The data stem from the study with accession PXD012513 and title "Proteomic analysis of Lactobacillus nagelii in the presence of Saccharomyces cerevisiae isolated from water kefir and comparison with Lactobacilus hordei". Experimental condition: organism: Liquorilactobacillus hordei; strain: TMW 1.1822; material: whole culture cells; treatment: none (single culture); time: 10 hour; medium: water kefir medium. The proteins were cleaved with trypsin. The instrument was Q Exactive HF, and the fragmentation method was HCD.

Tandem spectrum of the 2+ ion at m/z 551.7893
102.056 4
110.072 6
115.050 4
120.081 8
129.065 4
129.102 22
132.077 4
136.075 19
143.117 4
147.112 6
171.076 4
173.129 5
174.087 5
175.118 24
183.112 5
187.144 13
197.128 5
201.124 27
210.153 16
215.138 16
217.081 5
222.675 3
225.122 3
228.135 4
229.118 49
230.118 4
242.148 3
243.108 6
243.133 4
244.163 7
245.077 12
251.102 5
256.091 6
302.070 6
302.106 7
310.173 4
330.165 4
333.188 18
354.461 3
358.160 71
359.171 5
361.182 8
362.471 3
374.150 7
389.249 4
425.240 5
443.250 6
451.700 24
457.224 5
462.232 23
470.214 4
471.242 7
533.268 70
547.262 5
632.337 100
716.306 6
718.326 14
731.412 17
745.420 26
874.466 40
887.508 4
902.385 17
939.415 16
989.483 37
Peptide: IDEIVAESAR
Probability correct: 98%
Also possible: none
Backbone bonds with an ion: 8 of 9
Identified fragments: 102.06 [imm. E]; 175.12 [y1]; 201.12 [a2]; 215.14 [internal EI-CO]; 217.08 [internal ES]; 225.12 [internal EI-H2O]; 229.12 [b2]; 243.13 [internal EI]; 245.08 [internal DE]; 330.17 [a3]; 333.19 [y3]; 358.16 [b3]; 443.25 [a4]; 462.23 [y4]; 471.24 [b4]; 533.27 [y5]; 632.34 [y6]; 745.42 [y7]; 874.47 [y8]; 989.48 [y9]